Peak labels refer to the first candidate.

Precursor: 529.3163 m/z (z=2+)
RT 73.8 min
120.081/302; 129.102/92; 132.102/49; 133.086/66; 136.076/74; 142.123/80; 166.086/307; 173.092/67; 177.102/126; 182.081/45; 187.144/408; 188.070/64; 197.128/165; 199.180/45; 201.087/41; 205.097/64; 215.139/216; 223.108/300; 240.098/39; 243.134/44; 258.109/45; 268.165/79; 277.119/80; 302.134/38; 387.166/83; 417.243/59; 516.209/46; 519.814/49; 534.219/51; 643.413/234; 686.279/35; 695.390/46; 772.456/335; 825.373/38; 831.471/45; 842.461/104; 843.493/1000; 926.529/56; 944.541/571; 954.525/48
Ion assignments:
132.102: y1
173.092: int. TA
187.144: a2
197.128: b2-H2O
201.087: int. AE
215.139: b2
243.134: y2-H2O
268.165: b3-H2O
302.134: int. TAE
417.243: y3
643.413: y5
772.456: y6
843.493: y7
926.529: b8
944.541: y8
Best candidate: ITAEILREL
How sure: 0.99
PTMs: none
Formula: C47H84N12O15
Precursor error: +0.1 ppm
Share of listed intensity explained: 60%
Bond coverage: 6 of 8
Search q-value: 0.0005
Source protein: Tuberin (TSC2, P49815)
Location: 40-48
Precursor neutral mass: 1056.618 Da
Order taken from the database: R7-E8

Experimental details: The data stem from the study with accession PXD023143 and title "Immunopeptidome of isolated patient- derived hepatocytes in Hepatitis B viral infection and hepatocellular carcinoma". The sample analysed here came from Homo sapiens. The peptides under study were measured in the absence of a protease digestion step. Instrument: Orbitrap Fusion Lumos; fragmentation: HCD.